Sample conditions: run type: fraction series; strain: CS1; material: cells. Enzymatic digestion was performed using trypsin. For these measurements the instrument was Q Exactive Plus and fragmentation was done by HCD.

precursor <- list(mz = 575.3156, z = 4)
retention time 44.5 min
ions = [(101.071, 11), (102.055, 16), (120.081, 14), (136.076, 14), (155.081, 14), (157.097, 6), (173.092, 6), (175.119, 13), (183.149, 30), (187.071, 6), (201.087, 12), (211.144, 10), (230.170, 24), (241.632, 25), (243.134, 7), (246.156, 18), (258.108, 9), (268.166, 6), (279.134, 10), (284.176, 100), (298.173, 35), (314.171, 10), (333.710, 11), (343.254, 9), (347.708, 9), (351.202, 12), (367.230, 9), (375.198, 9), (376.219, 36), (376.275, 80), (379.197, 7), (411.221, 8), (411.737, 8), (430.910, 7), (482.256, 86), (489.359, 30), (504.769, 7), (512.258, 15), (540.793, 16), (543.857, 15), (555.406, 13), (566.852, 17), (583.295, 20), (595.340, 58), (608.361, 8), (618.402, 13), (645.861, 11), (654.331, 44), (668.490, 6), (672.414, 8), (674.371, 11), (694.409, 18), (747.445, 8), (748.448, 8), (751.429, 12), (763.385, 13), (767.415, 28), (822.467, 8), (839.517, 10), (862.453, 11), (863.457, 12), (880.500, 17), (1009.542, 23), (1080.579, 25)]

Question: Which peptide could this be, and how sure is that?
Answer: [+229.1629]-HDIVGAEGPIAELIAAHEAR
Chance of being right: 99%

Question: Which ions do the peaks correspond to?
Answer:
ion	m/z
y1	175.12
y2	246.16
y3	375.20
y4	512.26
y5	583.30
y6	654.33
y7	767.42
y8	880.50
y9	1009.54
y10	1080.58
y10(2+)	540.79
y12(2+)	645.86
y12(3+)	430.91
y13(2+)	674.37
b1	367.23
b2	482.26
b2(2+)	241.63
b3	595.34
b3(2+)	298.17
b4	694.41
b4(2+)	347.71
b5	751.43
b5(2+)	376.22
b6	822.47
b6(2+)	411.74
b8(2+)	504.77
internal GP	155.08
internal VG	157.10
internal AE-CO	173.09
internal PI-CO	183.15
internal EG	187.07
internal AE	201.09
internal PI	211.14
internal EL	243.13
internal GAE	258.11
internal GPI	268.17
internal IAE	314.17
internal PIAE	411.22
imm E	102.06
whole tag	230.17

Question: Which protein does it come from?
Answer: YkgJ family cysteine cluster protein (E8L03_15045, A0ABX6NKD9), residues 122 to 141 (other genes whose proteins hold it: 1).

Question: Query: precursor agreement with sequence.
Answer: The deviation from the calculated m/z of 575.3155 is +0.1 ppm.

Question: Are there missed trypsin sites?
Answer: Missed sites: 0.

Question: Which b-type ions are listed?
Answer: b1, b2, b3, b4, b5, b6 and b8.